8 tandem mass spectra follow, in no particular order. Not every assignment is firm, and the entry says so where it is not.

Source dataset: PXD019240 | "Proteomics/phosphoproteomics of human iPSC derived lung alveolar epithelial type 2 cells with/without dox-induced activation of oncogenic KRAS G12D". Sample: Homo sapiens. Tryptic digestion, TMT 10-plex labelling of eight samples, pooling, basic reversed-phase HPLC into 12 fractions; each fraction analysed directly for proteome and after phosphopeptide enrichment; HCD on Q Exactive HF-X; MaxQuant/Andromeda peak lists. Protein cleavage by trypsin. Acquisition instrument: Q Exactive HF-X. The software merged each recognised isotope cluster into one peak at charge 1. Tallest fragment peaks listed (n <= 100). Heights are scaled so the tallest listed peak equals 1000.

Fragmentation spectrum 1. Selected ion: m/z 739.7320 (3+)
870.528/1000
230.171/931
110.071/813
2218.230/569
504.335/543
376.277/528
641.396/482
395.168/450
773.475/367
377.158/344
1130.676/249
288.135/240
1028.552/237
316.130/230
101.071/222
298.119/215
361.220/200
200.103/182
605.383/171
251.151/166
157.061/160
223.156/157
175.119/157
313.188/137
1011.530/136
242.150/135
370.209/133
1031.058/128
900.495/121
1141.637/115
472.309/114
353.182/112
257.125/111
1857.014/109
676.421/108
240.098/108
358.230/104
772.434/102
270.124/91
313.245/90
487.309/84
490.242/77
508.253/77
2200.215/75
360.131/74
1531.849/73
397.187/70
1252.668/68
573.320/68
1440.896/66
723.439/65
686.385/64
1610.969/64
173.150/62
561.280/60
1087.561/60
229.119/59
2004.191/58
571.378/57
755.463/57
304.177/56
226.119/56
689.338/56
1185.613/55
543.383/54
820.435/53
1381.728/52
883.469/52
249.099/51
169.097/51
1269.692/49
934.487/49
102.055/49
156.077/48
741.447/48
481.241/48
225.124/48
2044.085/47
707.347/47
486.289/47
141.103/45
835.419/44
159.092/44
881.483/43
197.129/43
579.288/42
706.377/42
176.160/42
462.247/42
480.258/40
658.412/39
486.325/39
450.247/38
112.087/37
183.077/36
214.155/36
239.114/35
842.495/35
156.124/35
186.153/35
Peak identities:
101.071 → imm(Q)
102.055 → a1
110.071 → imm(H)
230.171 → cleaved tag
240.098 → b2-H2O
313.188 → int LAQ
370.209 → int QLQ
376.277 → y1
377.158 → b3-H2O
395.168 → b3
450.247 → int QHLA
480.258 → a4
486.325 → y2-H2O
487.309 → y2-NH3
490.242 → b4-H2O
504.335 → y2
508.253 → b4
561.280 → b5-H2O
579.288 → b5
641.396 → y3
689.338 → b6-H2O
707.347 → b6
772.434 → y4
820.435 → b7
883.469 → y5-NH3
900.495 → y5
1011.530 → y6-NH3
1028.552 → y6
1141.637 → y7
1252.668 → y8-NH3
1269.692 → y8
Proposed peptides:
  EQHLAQLQQLQQMHQK[+229.1629] [high]
Taxon: Homo sapiens

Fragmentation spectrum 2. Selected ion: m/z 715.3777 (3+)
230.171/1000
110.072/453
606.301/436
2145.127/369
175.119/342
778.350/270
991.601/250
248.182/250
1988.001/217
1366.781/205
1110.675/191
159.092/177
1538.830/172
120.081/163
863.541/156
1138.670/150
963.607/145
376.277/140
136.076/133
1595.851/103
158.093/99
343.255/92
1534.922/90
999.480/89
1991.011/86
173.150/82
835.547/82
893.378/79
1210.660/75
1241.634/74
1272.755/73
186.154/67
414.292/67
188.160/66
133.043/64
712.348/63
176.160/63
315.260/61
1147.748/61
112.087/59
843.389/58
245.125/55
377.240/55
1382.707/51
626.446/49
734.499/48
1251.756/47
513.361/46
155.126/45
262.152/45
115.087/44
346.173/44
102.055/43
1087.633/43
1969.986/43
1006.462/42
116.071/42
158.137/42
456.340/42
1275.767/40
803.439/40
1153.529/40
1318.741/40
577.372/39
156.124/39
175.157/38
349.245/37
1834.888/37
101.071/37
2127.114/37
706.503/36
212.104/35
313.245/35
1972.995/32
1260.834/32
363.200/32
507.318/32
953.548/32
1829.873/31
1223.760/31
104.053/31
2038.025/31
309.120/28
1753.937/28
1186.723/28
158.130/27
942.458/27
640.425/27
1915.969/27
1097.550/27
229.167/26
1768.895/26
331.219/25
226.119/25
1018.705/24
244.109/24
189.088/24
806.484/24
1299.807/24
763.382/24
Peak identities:
101.071 → imm(Q)
102.055 → imm(E)
112.087 → imm(R-NH3)
120.081 → imm(F)
158.093 → y1-NH3
159.092 → imm(W)
175.119 → y1
230.171 → cleaved tag
245.125 → y2-NH3
262.152 → y2
346.173 → y3-NH3
349.245 → a1
363.200 → y3
377.240 → b1
606.301 → y5
706.503 → a2
734.499 → b2
778.350 → y7
835.547 → a3
863.541 → b3
893.378 → y8
963.607 → a4
991.601 → b4
1006.462 → y9
1110.675 → a5
1138.670 → b5
1153.529 → y10
1223.760 → a6
1251.756 → b6
1366.781 → b7
1538.830 → b9
1595.851 → b10
Proposed peptides:
  [+229.1629]-FK[+229.1629]EQFLDGDGWTSR [high]
Taxon: Homo sapiens
Peptide ends: one end was not made by the enzyme

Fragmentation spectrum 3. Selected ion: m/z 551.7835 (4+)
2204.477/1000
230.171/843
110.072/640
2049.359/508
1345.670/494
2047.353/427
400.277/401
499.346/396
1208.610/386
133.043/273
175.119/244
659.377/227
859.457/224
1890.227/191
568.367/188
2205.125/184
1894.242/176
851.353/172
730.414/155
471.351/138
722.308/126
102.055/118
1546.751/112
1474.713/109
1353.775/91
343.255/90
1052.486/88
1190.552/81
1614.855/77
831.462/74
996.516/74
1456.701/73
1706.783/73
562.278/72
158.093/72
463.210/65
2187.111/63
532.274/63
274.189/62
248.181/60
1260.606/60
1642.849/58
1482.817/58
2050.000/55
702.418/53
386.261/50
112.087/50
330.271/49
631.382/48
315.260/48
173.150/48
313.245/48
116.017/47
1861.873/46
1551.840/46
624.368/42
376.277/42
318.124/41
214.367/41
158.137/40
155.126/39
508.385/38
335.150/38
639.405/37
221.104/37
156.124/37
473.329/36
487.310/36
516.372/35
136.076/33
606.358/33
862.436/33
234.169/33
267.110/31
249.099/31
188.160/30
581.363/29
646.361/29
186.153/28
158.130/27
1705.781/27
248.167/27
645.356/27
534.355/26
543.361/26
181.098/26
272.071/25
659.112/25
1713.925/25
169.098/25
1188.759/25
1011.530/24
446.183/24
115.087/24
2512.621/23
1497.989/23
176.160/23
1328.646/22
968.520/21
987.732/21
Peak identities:
102.055 → imm(E)
110.072 → imm(H)
112.087 → imm(R-NH3)
133.043 → imm(C(cam))
158.093 → y1-NH3
175.119 → y1
230.171 → cleaved tag
249.099 → int EH-H2O
267.110 → int EH
315.260 → a1
318.124 → y2-NH3
335.150 → y2
343.255 → b1
400.277 → b2
446.183 → y3-NH3
463.210 → y3
471.351 → a3
487.310 → int K[+229.1629]E
499.346 → b3
562.278 → y4
606.358 → int EHK[+229.1629]-H2O
624.368 → int EHK[+229.1629]
631.382 → a4
659.377 → b4
702.418 → a5
722.308 → y5
730.414 → b5
831.462 → a6
851.353 → y6
859.457 → b6
968.520 → a7
996.516 → b7
1208.610 → y7
1328.646 → y8-NH3
1345.670 → y8
1353.775 → b8
1456.701 → y9-H2O
1474.713 → y9
1482.817 → b9
1614.855 → a10
1642.849 → b10
1705.781 → y11
1861.873 → y13
Proposed peptides:
  [+229.1629]-LGVC[+57.0215]AEHK[+229.1629]EC[+57.0215]VQC[+57.0215]R [high]
Taxon: Homo sapiens
Peptide ends: one end was not made by the enzyme

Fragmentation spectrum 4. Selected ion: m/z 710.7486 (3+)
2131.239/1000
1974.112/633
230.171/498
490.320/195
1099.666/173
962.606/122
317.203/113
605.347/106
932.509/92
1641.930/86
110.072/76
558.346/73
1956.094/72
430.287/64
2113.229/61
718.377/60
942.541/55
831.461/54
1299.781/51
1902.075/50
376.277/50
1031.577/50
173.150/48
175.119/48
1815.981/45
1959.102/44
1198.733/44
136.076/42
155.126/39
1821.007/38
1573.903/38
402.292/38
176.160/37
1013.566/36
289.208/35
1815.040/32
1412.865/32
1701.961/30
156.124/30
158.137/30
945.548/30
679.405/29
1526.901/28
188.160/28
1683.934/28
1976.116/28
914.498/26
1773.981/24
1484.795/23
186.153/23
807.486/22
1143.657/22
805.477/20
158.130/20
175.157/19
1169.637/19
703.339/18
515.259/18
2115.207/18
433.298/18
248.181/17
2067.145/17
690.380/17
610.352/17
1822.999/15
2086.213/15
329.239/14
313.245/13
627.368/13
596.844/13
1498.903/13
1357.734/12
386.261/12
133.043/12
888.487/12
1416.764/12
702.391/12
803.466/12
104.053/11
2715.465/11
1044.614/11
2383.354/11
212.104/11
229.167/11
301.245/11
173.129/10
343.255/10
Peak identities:
110.072 → imm(H)
133.043 → imm(C(cam))
230.171 → cleaved tag
289.208 → a1
317.203 → b1
376.277 → y1
402.292 → a2
430.287 → b2
433.298 → y2
490.320 → y3
558.346 → b3
605.347 → y4
610.352 → int HK[+229.1629]N[+0.9840]
690.380 → a4
718.377 → b4
803.466 → a5
831.461 → b5
914.498 → b6-H2O
932.509 → b6
962.606 → y5
1013.566 → b7-H2O
1031.577 → b7
1099.666 → y6
1198.733 → y7
1299.781 → y8
1412.865 → y9
1683.934 → y11-NH3
Proposed peptides:
  [+229.1629]-SIQC[+57.0215]LTVHK[+229.1629]N[+0.9840]GGK[+229.1629] [high]
Taxon: Homo sapiens

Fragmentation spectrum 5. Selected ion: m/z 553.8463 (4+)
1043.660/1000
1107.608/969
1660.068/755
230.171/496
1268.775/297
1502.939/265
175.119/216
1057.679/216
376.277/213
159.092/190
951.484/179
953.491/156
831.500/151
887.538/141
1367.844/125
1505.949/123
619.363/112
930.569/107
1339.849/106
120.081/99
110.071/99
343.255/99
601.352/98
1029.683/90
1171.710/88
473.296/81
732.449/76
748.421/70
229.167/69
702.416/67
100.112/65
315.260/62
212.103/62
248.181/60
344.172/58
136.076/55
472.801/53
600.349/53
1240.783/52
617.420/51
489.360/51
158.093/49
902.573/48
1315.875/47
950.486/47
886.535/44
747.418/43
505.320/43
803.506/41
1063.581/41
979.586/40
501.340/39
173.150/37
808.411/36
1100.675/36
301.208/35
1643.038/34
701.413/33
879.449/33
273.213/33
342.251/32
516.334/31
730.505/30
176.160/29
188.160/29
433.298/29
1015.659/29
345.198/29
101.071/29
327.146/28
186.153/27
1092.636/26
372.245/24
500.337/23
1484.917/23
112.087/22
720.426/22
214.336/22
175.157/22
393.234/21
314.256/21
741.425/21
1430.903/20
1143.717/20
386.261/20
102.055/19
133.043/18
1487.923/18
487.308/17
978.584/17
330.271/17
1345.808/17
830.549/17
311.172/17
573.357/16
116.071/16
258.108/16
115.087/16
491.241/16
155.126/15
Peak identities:
102.055 → imm(E)
230.171 → cleaved tag
330.271 → a1
376.277 → y1
472.801 → b4²⁺
473.296 → b2
487.308 → y2-H2O
505.320 → y2
601.352 → y3-H2O
619.363 → y3
732.449 → y4
830.549 → b3
1029.683 → a5
1057.679 → b5
1240.783 → a7
1268.775 → b7
1339.849 → a8
1367.844 → b8
Proposed peptides:
  K[+229.1629]DK[+229.1629]NLPNVIINEK[+229.1629] [medium]
  [+229.1629]-KDK[+229.1629]NLPNVIINEK[+229.1629] [very low]
Too few site-determining ions to place the modification firmly.
Taxon: Homo sapiens

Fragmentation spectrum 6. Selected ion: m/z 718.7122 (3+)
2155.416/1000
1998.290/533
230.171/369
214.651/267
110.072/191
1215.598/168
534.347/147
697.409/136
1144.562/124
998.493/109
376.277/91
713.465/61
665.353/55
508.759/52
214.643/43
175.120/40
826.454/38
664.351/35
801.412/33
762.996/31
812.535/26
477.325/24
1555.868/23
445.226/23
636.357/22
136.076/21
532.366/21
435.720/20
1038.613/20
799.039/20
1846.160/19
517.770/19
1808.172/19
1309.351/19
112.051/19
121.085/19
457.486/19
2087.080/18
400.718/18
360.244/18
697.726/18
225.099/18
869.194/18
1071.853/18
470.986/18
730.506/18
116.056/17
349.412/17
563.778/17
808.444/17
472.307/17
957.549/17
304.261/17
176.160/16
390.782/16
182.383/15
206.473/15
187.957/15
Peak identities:
110.072 → imm(H)
136.076 → imm(Y)
230.171 → cleaved tag
376.277 → y1
435.720 → b6-H2O²⁺
477.325 → y2
508.759 → b7²⁺
534.347 → y3
563.778 → b8-H2O²⁺
636.357 → a4
664.351 → b4
697.409 → y4
801.412 → b5
808.444 → y5-H2O
826.454 → y5
998.493 → b7-H2O
1144.562 → b8
1215.598 → b9
Proposed peptides:
  [+229.1629]-Q[+0.9840]GTFHSQQALEYGTK[+229.1629] [fairly high]
Taxon: Homo sapiens

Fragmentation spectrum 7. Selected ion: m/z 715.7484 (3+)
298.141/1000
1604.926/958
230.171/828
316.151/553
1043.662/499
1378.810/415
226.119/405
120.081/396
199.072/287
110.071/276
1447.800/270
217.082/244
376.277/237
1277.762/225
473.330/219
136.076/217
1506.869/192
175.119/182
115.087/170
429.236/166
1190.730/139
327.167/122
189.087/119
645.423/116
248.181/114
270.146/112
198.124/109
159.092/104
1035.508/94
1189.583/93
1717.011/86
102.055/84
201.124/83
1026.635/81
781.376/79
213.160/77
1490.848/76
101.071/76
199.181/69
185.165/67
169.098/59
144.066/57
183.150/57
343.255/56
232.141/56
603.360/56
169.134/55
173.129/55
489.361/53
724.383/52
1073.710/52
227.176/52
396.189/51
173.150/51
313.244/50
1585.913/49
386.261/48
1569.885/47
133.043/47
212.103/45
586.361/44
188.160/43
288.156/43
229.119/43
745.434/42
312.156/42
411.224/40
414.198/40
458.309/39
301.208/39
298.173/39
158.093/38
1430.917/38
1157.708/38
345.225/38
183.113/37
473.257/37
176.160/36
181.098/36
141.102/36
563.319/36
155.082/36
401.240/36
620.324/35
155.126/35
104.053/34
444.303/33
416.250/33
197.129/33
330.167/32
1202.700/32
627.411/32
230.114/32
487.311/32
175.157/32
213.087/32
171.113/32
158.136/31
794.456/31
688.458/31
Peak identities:
101.071 → imm(Q)
104.053 → imm(M)
120.081 → imm(F)
158.093 → y1-NH3
171.113 → int LG
173.129 → int TV-CO
175.119 → y1
183.113 → int TV-H2O
185.165 → int VL-CO
189.087 → a2
198.124 → int PQ-CO
199.072 → b2-H2O
199.181 → int LL-CO
201.124 → int TV
212.103 → int QT-H2O
213.160 → int VL
217.082 → b2
226.119 → int PQ
227.176 → int LL
230.114 → int QT
230.171 → cleaved tag
232.141 → y2
288.156 → a3
298.141 → b3-H2O
316.151 → b3
327.167 → int PQT
345.225 → y3
401.240 → a4
411.224 → b4-H2O
414.198 → int PQTS
429.236 → b4
458.309 → y4
586.361 → int PMK[+229.1629]
1026.635 → y7-NH3
1043.662 → y7
1190.730 → y8
1277.762 → y9
1378.810 → y10
1506.869 → y11
1585.913 → y12-H2O
1717.011 → y13
Proposed peptides:
  DTVLLPQTSFPMK[+229.1629]LLGR [high]
Taxon: Homo sapiens

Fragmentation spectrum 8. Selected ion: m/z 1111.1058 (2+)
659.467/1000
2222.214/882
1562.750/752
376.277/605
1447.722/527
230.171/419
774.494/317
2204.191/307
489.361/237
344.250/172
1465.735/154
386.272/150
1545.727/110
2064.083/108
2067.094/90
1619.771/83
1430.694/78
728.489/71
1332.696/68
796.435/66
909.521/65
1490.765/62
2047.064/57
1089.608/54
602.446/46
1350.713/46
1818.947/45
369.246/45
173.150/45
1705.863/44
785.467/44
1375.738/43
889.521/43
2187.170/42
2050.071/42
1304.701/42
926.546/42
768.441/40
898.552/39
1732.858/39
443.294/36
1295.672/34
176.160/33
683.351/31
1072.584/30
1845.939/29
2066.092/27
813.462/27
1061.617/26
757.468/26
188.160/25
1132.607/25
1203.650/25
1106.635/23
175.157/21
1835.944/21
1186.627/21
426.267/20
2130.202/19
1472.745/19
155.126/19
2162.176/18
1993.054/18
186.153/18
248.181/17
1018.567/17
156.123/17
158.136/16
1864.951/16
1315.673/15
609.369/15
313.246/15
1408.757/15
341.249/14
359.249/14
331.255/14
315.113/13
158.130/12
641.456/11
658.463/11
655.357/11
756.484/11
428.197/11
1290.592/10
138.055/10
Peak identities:
230.171 → cleaved tag
315.113 → int GPC[+57.0215]
359.249 → y1-NH3
376.277 → y1
386.272 → b1
426.267 → b2-NH3
428.197 → int GPC[+57.0215]I
443.294 → b2
489.361 → y2
602.446 → y3
641.456 → y4-H2O
659.467 → y4
683.351 → b4-NH3
757.468 → y5-NH3
774.494 → y5
785.467 → a5
796.435 → b5-NH3
813.462 → b5
889.521 → y6
898.552 → a6
909.521 → b6-NH3
926.546 → b6
1018.567 → y7
1061.617 → a7
1072.584 → b7-NH3
1089.608 → b7
1132.607 → y8
1186.627 → b8-NH3
1203.650 → b8
1295.672 → y9
1304.701 → a9
1315.673 → b9-NH3
1332.696 → b9
1408.757 → y10
1430.694 → b10-NH3
1447.722 → b10
1545.727 → b11-NH3
1562.750 → b11
1619.771 → b12
1732.858 → b13
1835.944 → y14
1845.939 → b14
Proposed peptides:
  [+229.1629]-RGPC[+57.0215]IIYNEDN[+0.9840]GIIK[+229.1629] [high]
Taxon: Homo sapiens